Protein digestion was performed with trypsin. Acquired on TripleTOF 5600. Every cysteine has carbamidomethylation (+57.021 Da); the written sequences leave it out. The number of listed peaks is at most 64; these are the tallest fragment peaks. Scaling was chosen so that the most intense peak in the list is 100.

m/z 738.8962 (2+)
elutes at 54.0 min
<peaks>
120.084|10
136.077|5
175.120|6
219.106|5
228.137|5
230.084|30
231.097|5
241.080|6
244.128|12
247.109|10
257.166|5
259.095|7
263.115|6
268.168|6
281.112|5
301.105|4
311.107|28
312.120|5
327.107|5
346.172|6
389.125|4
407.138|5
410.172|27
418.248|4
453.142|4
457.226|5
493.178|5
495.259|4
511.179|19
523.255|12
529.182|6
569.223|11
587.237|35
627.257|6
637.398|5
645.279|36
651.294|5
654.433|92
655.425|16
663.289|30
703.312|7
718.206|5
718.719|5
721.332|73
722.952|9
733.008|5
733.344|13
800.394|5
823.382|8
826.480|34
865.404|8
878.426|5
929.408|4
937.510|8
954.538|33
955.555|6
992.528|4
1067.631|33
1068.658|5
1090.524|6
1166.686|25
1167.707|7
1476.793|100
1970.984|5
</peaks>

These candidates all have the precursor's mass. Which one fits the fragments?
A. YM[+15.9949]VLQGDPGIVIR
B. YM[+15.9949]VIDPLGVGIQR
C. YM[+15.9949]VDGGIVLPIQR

Answer: A

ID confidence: near certain
Identified fragments: 175.120 (y1), 654.433 (y6), 826.480 (y8), 954.538 (y9), 1067.631 (y10), 1166.686 (y11), 311.107 (b2), 410.172 (b3), 523.255 (b4), 1090.524 (b10), 637.398 (y6-NH3), 937.510 (y9-NH3), 247.109 (b2-CH4SO), 1476.793 (precursor), 268.168 (int(PGI)), 136.077 (imm(Y))